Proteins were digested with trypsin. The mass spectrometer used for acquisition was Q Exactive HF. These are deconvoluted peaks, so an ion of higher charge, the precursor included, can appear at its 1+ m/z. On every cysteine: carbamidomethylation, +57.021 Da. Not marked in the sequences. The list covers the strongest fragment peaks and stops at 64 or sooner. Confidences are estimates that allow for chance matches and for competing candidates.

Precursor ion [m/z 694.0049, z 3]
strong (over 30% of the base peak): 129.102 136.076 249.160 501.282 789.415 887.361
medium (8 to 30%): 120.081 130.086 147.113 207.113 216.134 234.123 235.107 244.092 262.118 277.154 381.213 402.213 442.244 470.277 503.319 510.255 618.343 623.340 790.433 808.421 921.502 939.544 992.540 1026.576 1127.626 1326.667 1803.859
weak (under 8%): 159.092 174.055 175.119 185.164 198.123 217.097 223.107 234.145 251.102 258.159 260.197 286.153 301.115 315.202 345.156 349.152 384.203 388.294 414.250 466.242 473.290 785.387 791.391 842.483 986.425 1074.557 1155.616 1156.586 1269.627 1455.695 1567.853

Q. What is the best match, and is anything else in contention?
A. IYSFNEGNYALW[+3.9949]DDKLK (fairly confident)

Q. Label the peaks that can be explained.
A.
136.076	immonium Y
249.160	a2
129.102	y1-H2O
921.502	y7
120.081	immonium F
277.154	b2
992.540	y8
808.421	y6
207.113	SF-CO internal
262.118	FN internal
147.113	y1
1803.859	y15
1326.667	y11
234.123	FN-CO internal
618.343	y5
503.319	y4
244.092	NE internal
130.086	y1-NH3
235.107	SF internal
260.197	y2
1155.616	y9
388.294	y3
1455.695	y12
349.152	SFN internal
251.102	YS internal
217.097	SF-H2O internal
791.391	y6-NH3
785.387	y13^2
301.115	NEG internal
223.107	YS-CO internal
159.092	immonium W

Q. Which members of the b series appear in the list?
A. b2.